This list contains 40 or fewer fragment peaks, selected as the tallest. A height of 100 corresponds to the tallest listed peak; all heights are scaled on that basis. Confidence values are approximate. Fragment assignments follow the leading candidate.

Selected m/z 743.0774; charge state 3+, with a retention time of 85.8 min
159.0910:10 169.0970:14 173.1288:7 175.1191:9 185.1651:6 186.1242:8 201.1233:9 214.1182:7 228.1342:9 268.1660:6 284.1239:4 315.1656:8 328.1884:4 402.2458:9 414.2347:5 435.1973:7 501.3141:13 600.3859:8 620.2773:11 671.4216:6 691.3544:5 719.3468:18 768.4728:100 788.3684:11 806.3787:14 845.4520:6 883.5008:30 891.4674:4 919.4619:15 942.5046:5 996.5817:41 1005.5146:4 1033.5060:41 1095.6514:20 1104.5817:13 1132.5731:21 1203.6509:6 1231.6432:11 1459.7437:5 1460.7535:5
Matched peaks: y1 +R (175.1191), y4 +GGL (402.2458), y5 +V (501.3141), y6 +V (600.3859), y7 +A (671.4216), y8 +P (768.4728), y9 +D (883.5008), y10 +I (996.5817), y11 +V (1095.6514), b3 +RYD (435.1973), b5 +GQ (620.2773), b6 +V (719.3468), b7 +S (806.3787), b8 +L (919.4619), b9 +N (1033.5060), b10 +V (1132.5731), b11 +V (1231.6432), b13 +ID (1459.7437), b7-H2O (788.3684), a6 (691.3544), a8 (891.4674), a9 (1005.5146), a10 (1104.5817), a11 (1203.6509), internal-PA (169.0970), internal-SL-CO (173.1288), internal-NV-CO (186.1242), internal-SL (201.1233), internal-NV (214.1182), internal-QV (228.1342), internal-PAV (268.1660), internal-DPA (284.1239), internal-QVS (315.1656), internal-VID (328.1884), internal-VSLN (414.2347), b13 isotope (1460.7535)
Interpretation: RYDGQVSLNVVIDPAVVGGLR
ID confidence: confident, 99%
Alternatives: none
Elemental formula: C98H163N29O30 | Calculated monoisotopic mass: 2226.2121 Da | Intensity explained: 95% | Bonds covered: 15 of 20 | Protein match: ATP synthase subunit delta (atpH, A0AAD3ZZS2) | Protein positions: 218-238 | Residues the ladder does not order: R1-D3, G4-Q5, G18-L20

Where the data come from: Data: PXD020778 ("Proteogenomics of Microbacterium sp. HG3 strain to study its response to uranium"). The sample analysed here came from Microbacterium sp. The study examines the proteome of Microbacterium sp. HG3 exposed to 10 µM uranyl nitrate compared with unexposed control cultures. Samples were taken 30 min, 4 h and 24 h after exposure, and spectra were searched against a protein database derived from the strain's complete genome. Sample conditions: strain: HG3. The proteins were cleaved with trypsin. The spectra were recorded on Q Exactive HF.